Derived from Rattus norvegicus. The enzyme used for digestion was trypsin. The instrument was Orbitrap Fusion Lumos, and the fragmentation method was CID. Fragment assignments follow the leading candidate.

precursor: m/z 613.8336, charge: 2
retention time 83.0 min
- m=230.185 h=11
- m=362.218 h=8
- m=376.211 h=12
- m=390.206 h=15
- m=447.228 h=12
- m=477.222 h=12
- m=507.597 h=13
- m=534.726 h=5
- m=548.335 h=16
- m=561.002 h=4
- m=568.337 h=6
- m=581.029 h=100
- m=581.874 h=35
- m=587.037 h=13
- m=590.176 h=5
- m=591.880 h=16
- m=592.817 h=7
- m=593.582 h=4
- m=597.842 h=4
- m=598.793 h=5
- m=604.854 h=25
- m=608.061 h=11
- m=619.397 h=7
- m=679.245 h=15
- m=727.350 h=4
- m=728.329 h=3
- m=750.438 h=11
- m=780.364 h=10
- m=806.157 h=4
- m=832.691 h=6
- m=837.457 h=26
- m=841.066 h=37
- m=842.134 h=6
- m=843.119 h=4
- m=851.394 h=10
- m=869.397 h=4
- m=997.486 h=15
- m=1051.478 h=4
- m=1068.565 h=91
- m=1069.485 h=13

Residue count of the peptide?
Residues: 7.

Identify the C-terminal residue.
Lysine, written K.

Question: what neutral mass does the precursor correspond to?
1225.653 Da, where the mass equals 2 times (m/z − 1.00728).

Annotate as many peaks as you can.
619.397 [y4+], 750.438 [y5+], 837.457 [y6+], 390.206 [b1+], 477.222 [b2+], 780.364 [b5+], 851.394 [b6+], 362.218 [a1+], 604.854 [parent-H2O++]

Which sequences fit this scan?
[TMT6plex]-C[Carbamidomethyl]SMATAK[TMT6plex]
Confidence: secure
Next best: none in contention

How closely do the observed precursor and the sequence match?
The theoretical m/z is 613.8355, which gives an error of -3.1 ppm.